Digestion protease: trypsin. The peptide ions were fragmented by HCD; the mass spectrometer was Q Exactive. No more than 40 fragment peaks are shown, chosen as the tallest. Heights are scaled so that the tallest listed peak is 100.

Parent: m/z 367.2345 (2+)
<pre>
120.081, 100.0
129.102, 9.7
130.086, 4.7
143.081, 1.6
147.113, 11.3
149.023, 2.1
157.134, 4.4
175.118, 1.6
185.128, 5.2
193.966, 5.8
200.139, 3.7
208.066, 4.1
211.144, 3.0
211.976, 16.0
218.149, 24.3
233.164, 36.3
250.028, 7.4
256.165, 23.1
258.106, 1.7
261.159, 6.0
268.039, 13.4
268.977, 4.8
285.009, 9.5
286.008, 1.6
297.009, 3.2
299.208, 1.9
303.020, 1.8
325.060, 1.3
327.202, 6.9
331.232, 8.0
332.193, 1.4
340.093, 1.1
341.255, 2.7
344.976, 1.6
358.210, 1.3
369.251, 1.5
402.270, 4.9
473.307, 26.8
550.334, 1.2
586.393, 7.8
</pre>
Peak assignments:
120.081 → imm. F
233.164 → a2
473.307 → y5
218.149 → y2
256.165 → LAA internal
147.113 → y1
129.102 → y1-H2O
331.232 → y3
586.393 → y6
327.202 → AAIA internal
261.159 → b2
185.128 → LA internal
402.270 → y4
130.086 → y1-NH3
157.134 → LA-CO internal
200.139 → y2-H2O
143.081 → AA internal
369.251 → LAAI internal
332.193 → b3
Hits:
1. FLAAIAK, 99%
Precursor error: +1.4 ppm; Backbone bonds with an ion: 6 of 6; Neutral mass: 732.454 Da; Residues the ladder does not order: none